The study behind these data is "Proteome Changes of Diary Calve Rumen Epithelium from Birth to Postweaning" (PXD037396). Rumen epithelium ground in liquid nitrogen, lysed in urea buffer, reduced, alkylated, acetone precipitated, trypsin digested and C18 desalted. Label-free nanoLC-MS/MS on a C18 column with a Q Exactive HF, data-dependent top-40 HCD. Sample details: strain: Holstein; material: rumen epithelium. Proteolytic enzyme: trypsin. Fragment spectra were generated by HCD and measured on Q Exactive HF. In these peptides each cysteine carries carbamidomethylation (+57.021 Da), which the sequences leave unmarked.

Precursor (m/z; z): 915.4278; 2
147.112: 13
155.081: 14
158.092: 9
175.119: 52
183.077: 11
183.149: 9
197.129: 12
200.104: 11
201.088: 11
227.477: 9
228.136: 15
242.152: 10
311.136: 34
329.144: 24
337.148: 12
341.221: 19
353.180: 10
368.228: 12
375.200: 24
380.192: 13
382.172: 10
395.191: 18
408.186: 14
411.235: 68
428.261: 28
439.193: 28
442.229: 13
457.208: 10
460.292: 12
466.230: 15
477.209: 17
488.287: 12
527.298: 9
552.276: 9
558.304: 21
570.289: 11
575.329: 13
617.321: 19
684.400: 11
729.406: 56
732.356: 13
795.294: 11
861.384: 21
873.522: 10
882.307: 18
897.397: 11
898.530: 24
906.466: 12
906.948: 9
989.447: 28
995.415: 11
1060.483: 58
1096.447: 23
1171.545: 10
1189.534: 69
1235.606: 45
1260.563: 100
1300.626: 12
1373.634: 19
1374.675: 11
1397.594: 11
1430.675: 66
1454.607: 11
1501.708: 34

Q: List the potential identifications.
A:
#1 EAQAGLAEAQEDLEAER (almost certain)

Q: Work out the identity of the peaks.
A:
y1 +R	175.119
y3 +AE	375.200
y5 +LE	617.321
y6 +D	732.356
y7 +E	861.384
y8 +Q	989.447
y9 +A	1060.483
y10 +E	1189.534
y11 +A	1260.563
y12 +L	1373.634
y13 +G	1430.675
y14 +A	1501.708
b2 +EA	201.088
b3 +Q	329.144
b5 +AG	457.208
b6 +L	570.289
y1-NH3	158.092
y10-H2O	1171.545
b2-H2O	183.077
b3-H2O	311.136
b4-H2O	382.172
b5-H2O	439.193
b6-H2O	552.276
int AQ	200.104
int AGL	242.152

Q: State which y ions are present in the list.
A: y1, y3, y5, y6, y7, y8, y9, y10, y11, y12, y13 and y14.

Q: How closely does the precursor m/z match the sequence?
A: The calculated value is m/z 915.4292, and the resulting error is -1.6 ppm.